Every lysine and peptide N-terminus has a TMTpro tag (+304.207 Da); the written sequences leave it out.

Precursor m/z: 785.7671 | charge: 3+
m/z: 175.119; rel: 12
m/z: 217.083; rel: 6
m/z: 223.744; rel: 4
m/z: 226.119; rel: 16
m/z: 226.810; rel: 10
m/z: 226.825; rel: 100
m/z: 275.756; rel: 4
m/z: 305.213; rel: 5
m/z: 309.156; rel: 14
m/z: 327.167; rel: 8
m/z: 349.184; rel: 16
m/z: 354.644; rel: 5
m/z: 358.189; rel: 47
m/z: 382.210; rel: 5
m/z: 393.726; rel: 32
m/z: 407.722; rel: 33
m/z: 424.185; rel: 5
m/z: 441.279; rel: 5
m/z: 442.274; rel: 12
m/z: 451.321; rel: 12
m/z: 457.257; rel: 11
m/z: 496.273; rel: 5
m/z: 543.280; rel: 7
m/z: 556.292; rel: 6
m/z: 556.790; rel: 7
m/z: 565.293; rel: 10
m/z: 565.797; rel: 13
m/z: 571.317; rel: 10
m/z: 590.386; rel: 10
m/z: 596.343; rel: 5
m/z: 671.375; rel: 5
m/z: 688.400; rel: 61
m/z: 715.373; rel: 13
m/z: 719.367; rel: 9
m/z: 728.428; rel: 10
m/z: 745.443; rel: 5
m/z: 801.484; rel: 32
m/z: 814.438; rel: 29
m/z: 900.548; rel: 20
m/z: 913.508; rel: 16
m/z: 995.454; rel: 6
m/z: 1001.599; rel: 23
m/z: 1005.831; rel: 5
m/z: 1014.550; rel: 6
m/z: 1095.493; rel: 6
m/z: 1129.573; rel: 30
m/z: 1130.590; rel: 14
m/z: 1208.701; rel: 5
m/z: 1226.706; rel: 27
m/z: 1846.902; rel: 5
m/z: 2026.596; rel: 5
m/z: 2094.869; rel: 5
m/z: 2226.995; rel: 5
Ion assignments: 175.12 = y1; 688.40 = y6; 801.48 = y7; 900.55 = y8; 1001.60 = y9; 1226.71 = y11; 671.38 = y12^2+; 442.27 = b1; 571.32 = b2; 715.37 = b4; 358.19 = b4^2+; 814.44 = b5; 407.72 = b5^2+; 913.51 = b6; 457.26 = b6^2+; 1014.55 = b7; 1129.57 = b8; 565.29 = b8^2+; 1208.70 = y11-H2O; 349.18 = b4-H2O^2+; 556.29 = b8-H2O^2+; 719.37 = b11-H2O^2+; 217.08 = internal ES; 226.12 = internal PQ; 309.16 = internal PQT-H2O; 327.17 = internal PQT; 305.21 = tag ion; 556.79 = b8-H2O^2+ M+1; 565.80 = b8^2+ M+1
Peptide: HESGVVTDPQTVLPTTTLR, 99%
Formula: C96[13C]7H172N26[15N]2O34 | Bond coverage: 12 of 18 | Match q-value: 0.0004 | Observed mass: 2354.279 Da | Residues whose order the peaks leave open: S3-G4, P9-Q10, P14-L18

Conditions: The digest was prepared with trypsin. Instrument of acquisition: Orbitrap Fusion Lumos.